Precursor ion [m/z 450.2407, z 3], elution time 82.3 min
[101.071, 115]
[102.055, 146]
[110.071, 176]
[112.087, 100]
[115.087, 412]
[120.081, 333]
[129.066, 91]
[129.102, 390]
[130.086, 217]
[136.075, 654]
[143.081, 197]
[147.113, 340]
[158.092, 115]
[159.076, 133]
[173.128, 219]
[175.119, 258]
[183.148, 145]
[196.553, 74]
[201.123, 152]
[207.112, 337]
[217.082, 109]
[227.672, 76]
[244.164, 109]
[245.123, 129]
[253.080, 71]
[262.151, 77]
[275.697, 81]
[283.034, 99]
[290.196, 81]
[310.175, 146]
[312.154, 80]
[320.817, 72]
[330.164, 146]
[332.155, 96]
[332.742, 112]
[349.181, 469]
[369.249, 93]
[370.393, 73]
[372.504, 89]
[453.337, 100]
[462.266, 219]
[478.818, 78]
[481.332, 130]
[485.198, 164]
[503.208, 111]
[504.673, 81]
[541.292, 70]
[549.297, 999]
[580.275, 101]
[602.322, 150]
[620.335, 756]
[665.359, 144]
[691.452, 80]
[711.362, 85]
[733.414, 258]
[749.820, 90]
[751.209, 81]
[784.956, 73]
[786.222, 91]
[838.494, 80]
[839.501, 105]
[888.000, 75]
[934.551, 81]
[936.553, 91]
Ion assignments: [(175.12, "y1"), (262.15, "y2"), (349.18, "y3"), (462.27, "y4"), (549.30, "y5"), (620.34, "y6"), (733.41, "y7"), (143.08, "b2"), (503.21, "b6"), (158.09, "y1-NH3"), (245.12, "y2-NH3"), (332.16, "y3-NH3"), (602.32, "y6-H2O"), (485.20, "b6-H2O"), (711.36, "b8-H2O"), (115.09, "a2"), (101.07, "AG-CO internal"), (129.07, "AG internal"), (159.08, "AS internal"), (173.13, "SL-CO internal"), (201.12, "SL internal"), (217.08, "SE internal"), (312.15, "SEL-H2O internal"), (330.16, "SEL internal"), (102.06, "imm E"), (112.09, "imm R-NH3")]
Best candidate: AAGSSELLASLSSR (prob. 0.99)
Formula: C55H97N17O22 | Intensity explained: 52% | Bonds covered: 9 of 13 | Measured neutral mass: 1347.700 Da

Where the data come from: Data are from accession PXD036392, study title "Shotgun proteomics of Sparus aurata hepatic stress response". The sample was taken from Sparus aurata. Conditions of this sample: material: liver; trial: overcrowding; time: 54 days. The protein sample was treated with trypsin for digestion. Spectra from Q Exactive.